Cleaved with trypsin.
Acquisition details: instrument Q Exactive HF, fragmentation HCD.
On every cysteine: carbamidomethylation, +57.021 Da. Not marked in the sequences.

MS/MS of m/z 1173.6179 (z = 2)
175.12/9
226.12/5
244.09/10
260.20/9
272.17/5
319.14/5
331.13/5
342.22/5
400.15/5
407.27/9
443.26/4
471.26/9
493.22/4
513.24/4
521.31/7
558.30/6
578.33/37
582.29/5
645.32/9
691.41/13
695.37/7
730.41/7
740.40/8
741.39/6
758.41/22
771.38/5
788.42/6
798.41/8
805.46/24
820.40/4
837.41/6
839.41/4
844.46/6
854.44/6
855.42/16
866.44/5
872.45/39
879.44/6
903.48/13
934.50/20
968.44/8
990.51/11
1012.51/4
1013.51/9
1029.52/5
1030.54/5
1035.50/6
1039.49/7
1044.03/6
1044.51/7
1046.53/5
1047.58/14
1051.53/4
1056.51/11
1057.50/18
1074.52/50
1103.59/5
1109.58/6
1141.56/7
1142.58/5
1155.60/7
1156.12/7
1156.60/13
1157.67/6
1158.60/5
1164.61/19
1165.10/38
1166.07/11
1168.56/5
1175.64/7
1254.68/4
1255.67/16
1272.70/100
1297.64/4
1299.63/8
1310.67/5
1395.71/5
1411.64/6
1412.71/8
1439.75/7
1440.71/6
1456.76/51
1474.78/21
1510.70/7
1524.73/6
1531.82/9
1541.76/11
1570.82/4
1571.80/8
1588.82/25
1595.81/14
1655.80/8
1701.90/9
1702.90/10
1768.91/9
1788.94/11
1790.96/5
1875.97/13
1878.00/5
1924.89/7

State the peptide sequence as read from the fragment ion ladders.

The precursor, m/z 1173.6179 with charge state 2+, has neutral mass 2345.221 Da.

Reading the y ions from the C-terminus, with water plus a proton (19.018) as the start:
y2 260.20: +241.18 = tentatively K + L/I, order unknown
y3 407.27: +147.07 = F
y4 521.31: +114.04 = N
y5 578.33: +57.02 = G
y6 691.41: +113.08 = L/I
y7 805.46: +114.05 = N
y8 934.50: +129.04 = E
y9 1047.58: +113.08 = L/I
y10 1175.64: +128.06 = Q
y11 1272.70: +97.06 = P
y ion 1474.78: +202.08 = tentatively A + M, or T + T, order unknown
y ion 1588.82: +114.04 = N
y ion 1701.90: +113.08 = L/I
y ion 1788.94: +87.04 = S
y ion 1875.97: +87.03 = S
Whole peptide (MH+) minus the last y ion: 470.26 = a stretch of undetermined residues

b ions in order from the N-terminus, measured from a proton (1.007):
b ion 342.22: +341.21 = a stretch of undetermined residues
b ion 471.26: +129.04 = E
b ion 558.30: +87.04 = S
b ion 645.32: +87.02 = S
b ion 758.41: +113.09 = L/I
b ion 872.45: +114.04 = N
b ion 1074.52: +202.07 = tentatively A + M, or D + S, order unknown
b ion 1299.63: +225.11 = tentatively P + Q, order unknown
b ion 1412.71: +113.08 = L/I
b ion 1541.76: +129.05 = E
b ion 1655.80: +114.04 = N

Reading, N- to C-terminus: <341.21>ESSLN<202.07>PQLENLGNF<241.18> (unresolved stretches are given as masses). Mass does not tell L from I, so L stands for either.

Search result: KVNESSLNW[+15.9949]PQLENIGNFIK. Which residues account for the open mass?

341.21 = KVN (calculated 341.206)
202.07 = W[+15.9949] (calculated 202.074)
241.18 = IK (calculated 241.179)
Whole peptide: calculated 2345.202 Da, measured 2345.221.

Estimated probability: 90%
Labelled peaks: 226.12 (internal PQ); 244.09 (internal NE); 260.20 (y_2+); 319.14 (internal GNF); 331.13 (internal NES); 342.22 (b_3+); 407.27 (y_3+); 443.26 (a_4+); 471.26 (b_4+); 521.31 (y_4+); 558.30 (b_5+); 578.33 (y_5+); 582.29 (internal PQLEN); 645.32 (b_6+); 691.41 (y_6+); 695.37 (internal PQLENI); 730.41 (a_7+); 740.40 (b_7-H2O+); 741.39 (b_7-NH3+); 758.41 (b_7+); 771.38 (b_13++); 788.42 (y_7-NH3+); 805.46 (y_7+); 844.46 (a_8+); 854.44 (b_8-H2O+); 855.42 (b_8-NH3+); 872.45 (b_8+); 934.50 (y_8+); 1030.54 (y_9-NH3+); 1035.50 (b_18-NH3++); 1044.03 (b_18++); 1046.53 (a_9+); 1047.58 (y_9+); 1051.53 (y_18-NH3++); 1056.51 (b_9-H2O+); 1057.50 (b_9-NH3+); 1074.52 (b_9+); 1109.58 (y_19++); 1158.60 (y_10-NH3+); 1164.61 (precursor-H2O++); 1165.10 (precursor-NH3++); 1175.64 (y_10+); 1254.68 (y_11-H2O+); 1255.67 (y_11-NH3+); 1272.70 (y_11+); 1299.63 (b_11+); 1395.71 (b_12-NH3+); 1412.71 (b_12+); 1456.76 (y_12-H2O+); 1474.78 (y_12+); 1524.73 (b_13-NH3+); 1541.76 (b_13+); 1570.82 (y_13-H2O+); 1571.80 (y_13-NH3+); 1588.82 (y_13+); 1655.80 (b_14+); 1701.90 (y_14+); 1702.90 (y_14+ M+1); 1768.91 (b_15+); 1788.94 (y_15+); 1875.97 (y_16+)